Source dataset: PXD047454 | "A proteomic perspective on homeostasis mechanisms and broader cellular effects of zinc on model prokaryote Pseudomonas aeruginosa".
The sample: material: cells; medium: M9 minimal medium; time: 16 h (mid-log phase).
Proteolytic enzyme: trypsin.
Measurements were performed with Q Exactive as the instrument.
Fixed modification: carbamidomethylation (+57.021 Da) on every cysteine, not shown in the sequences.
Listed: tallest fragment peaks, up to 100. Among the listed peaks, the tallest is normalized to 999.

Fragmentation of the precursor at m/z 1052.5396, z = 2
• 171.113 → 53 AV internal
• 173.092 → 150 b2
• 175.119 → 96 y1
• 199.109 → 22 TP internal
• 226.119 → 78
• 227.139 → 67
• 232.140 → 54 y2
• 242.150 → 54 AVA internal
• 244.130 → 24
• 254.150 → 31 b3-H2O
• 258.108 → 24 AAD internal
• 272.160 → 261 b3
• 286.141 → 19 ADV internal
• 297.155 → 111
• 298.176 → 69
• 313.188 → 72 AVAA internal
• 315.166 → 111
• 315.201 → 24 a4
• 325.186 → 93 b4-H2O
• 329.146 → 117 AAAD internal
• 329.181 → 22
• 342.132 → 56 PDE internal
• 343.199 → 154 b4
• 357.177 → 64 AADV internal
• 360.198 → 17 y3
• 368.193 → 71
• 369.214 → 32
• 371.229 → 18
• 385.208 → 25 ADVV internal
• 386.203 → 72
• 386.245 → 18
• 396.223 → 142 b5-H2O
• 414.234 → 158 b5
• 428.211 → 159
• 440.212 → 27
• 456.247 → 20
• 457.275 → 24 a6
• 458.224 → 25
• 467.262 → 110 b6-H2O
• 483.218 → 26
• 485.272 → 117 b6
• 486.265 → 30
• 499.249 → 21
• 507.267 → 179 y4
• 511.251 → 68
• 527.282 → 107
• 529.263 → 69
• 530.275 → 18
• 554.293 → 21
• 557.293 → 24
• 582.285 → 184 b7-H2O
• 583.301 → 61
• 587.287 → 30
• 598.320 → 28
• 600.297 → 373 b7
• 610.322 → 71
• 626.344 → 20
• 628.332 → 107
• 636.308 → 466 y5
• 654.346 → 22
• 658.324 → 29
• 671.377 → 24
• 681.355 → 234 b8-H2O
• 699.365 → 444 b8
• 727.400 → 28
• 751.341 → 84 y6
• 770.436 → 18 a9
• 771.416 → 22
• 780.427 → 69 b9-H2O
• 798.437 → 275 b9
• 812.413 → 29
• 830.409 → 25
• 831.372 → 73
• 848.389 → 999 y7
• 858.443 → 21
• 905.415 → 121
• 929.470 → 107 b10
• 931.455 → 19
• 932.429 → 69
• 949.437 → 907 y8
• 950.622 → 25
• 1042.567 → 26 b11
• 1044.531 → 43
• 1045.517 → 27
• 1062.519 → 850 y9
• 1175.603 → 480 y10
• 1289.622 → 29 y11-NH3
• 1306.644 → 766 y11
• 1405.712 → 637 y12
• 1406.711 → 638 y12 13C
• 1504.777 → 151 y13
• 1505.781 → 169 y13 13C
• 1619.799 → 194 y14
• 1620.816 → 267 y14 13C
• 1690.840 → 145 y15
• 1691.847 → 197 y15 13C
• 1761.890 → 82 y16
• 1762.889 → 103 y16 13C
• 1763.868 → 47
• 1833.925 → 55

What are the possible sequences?
TAVAAADVVMILTPDEFQGR
Confidence: secure

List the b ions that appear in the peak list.
b2, b3, b4, b5, b6, b7, b8, b9, b10 and b11.